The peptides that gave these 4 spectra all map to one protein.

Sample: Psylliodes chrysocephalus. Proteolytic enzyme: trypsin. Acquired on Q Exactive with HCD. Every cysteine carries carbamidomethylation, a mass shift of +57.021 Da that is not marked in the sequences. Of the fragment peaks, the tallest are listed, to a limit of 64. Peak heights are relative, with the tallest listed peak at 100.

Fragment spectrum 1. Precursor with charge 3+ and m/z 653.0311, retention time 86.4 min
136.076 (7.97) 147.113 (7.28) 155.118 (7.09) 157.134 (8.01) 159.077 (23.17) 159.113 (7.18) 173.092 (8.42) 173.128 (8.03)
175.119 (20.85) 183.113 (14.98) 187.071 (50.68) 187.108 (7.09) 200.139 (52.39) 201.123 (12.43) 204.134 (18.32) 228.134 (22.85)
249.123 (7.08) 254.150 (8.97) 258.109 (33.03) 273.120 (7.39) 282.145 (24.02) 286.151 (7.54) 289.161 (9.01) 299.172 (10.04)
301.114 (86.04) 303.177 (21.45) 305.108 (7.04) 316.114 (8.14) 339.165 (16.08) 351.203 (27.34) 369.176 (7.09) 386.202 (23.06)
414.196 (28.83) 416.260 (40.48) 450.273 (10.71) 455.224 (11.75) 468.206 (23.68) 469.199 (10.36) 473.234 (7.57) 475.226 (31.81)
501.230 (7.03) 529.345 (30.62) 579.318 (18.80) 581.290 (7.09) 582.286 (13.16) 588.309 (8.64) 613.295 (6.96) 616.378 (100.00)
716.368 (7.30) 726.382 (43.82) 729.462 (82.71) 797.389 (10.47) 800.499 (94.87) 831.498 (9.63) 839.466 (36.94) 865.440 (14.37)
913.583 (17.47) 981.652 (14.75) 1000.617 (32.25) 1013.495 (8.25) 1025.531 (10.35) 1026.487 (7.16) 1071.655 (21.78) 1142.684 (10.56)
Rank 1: DANISVGSAAASLAISLLQR
Match confidence: near certain, 99%
Labelled peaks: a(2) = 159.077, SV-CO internal = 159.113, IS-CO internal = 173.128, y(1) = 175.119, IS-H2O internal = 183.113, b(2) = 187.071, SV internal = 187.108, NI-CO internal = 200.139, IS internal = 201.123, NI internal = 228.134, a(3) = 273.120, y(2)-NH3 = 286.151, ANI internal = 299.172, b(3) = 301.114, y(2) = 303.177, a(4) = 386.202, b(4) = 414.196, y(3) = 416.260, a(5) = 473.234, b(5) = 501.230, y(4) = 529.345, b(6)-H2O = 582.286, y(5) = 616.378, y(6) = 729.462, y(7) = 800.499, y(8) = 913.583, y(9) = 1000.617, b(12)-H2O = 1026.487, y(10) = 1071.655, y(11) = 1142.684

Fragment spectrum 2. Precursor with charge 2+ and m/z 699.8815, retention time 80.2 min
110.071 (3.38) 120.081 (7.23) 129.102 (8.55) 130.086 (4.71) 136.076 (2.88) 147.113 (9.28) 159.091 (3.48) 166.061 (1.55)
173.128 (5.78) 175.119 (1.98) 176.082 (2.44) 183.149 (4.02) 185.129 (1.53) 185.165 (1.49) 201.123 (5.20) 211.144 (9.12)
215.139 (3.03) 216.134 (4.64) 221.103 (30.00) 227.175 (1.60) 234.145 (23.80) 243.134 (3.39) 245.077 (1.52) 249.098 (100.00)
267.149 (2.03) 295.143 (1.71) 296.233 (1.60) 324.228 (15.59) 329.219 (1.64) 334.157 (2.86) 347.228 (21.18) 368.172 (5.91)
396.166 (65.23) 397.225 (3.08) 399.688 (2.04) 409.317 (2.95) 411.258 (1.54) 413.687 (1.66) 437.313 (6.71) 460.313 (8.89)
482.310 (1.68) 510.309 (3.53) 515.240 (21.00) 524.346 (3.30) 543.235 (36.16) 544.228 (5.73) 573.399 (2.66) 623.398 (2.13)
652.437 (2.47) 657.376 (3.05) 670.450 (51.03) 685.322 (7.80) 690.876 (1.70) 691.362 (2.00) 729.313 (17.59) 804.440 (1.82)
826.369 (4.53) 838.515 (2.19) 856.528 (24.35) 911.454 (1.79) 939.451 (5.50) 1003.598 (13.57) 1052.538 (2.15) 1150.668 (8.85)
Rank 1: (pyro)-QHFFWPLILSK
Match confidence: near certain, 99%
Labelled peaks: imm H = 110.071, imm F = 120.081, y(1)-H2O = 129.102, y(1)-NH3 = 130.086, y(1) = 147.113, imm W = 159.091, LS-CO internal = 173.128, PL-CO internal = 183.149, LS internal = 201.123, PL internal = 211.144, y(2)-H2O = 216.134, a(2) = 221.103, LI internal = 227.175, y(2) = 234.145, b(2) = 249.098, FF-CO internal = 267.149, FF internal = 295.143, PLI internal = 324.228, y(3)-H2O = 329.219, FW internal = 334.157, y(3) = 347.228, a(3) = 368.172, b(3) = 396.166, WPL internal = 397.225, b(6) 2+ = 413.687, PLIL internal = 437.313, y(4) = 460.313, WPLI internal = 510.309, a(4) = 515.240, PLILS internal = 524.346, b(4) = 543.235, y(5) = 573.399, y(6)-H2O = 652.437, y(6) = 670.450, p-H2O 2+ = 690.876, p-NH3 2+ = 691.362, b(5) = 729.313, b(6) = 826.369, y(7)-H2O = 838.515, y(7) = 856.528, a(7) = 911.454, b(7) = 939.451, y(8) = 1003.598, b(8) = 1052.538, y(9) = 1150.668

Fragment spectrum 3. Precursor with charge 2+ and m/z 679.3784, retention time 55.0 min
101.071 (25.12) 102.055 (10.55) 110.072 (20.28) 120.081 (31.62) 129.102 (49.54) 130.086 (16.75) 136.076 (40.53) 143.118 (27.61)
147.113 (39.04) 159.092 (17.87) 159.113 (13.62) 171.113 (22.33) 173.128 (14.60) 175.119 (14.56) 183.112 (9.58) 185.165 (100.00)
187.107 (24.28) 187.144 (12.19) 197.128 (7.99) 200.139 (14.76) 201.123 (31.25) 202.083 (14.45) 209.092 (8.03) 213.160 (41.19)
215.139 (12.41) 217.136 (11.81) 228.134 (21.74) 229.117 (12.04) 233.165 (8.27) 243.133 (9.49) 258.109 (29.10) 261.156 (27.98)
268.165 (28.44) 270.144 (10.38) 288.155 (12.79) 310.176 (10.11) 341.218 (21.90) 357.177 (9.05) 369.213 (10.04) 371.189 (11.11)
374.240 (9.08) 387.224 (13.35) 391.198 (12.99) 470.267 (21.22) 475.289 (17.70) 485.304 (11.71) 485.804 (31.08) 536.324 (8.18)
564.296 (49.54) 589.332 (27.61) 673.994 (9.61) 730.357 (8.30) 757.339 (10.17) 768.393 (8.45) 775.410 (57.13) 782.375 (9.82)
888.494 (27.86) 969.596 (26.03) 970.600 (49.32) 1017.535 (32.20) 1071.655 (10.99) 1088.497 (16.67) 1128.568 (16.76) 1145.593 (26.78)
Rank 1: LVQEIWNTLNK
Match confidence: near certain, 99%
Labelled peaks: imm Q = 101.071, imm E = 102.055, y(1)-H2O = 129.102, y(1)-NH3 = 130.086, y(1) = 147.113, imm W = 159.092, a(2) = 185.165, TL-CO internal = 187.144, TL-H2O internal = 197.128, VQ-CO internal = 200.139, b(2) = 213.160, TL internal = 215.139, VQ internal = 228.134, EI internal = 243.133, QE internal = 258.109, y(2) = 261.156, b(3) = 341.218, VQE internal = 357.177, QEI internal = 371.189, y(3) = 374.240, y(4) = 475.289, y(9)-H2O 2+ = 564.296, y(5) = 589.332, y(6) = 775.410, y(7) = 888.494, y(8) = 1017.535, y(9)-NH3 = 1128.568, y(9) = 1145.593

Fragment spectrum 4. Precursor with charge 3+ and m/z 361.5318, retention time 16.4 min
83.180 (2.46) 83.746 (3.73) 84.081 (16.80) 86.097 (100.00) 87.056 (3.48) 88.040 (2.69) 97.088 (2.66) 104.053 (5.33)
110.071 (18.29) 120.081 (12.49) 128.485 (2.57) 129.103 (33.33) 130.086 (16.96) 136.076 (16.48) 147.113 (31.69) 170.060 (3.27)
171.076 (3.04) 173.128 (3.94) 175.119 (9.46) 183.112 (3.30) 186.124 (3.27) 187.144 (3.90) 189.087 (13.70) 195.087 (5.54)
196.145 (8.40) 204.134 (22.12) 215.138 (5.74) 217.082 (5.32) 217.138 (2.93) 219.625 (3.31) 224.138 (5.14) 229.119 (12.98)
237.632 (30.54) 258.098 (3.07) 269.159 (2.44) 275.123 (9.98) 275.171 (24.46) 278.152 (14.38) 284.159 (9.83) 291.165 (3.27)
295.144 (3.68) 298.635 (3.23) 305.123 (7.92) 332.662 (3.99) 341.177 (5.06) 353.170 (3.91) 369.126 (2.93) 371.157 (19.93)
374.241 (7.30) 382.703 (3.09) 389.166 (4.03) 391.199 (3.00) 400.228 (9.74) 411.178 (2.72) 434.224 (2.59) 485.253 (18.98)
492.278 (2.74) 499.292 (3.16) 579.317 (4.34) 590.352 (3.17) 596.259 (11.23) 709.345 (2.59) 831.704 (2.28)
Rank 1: LCHANLVAGK
Match confidence: near certain, 99%
Labelled peaks: imm K-NH3 = 84.081, imm L/I = 86.097, imm N = 87.056, imm H = 110.071, y(1)-H2O = 129.103, y(1)-NH3 = 130.086, y(1) = 147.113, y(2)-H2O = 186.124, y(2) = 204.134, y(3) = 275.171, b(5) 2+ = 298.635, y(4) = 374.241, b(3) = 411.178, y(9) 2+ = 485.253, b(5) = 596.259, b(6) = 709.345

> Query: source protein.
PROP1-like PPR domain-containing protein (PSYICH_LOCUS3063, A0A9P0CKM2).

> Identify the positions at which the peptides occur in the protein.
LVQEIWNTLNK (123-133), QHFFWPLILSK (419-429), DANISVGSAAASLAISLLQR (478-497), LCHANLVAGK (1137-1146).

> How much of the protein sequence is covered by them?
Sequence coverage: 52/1349 residues, 4%.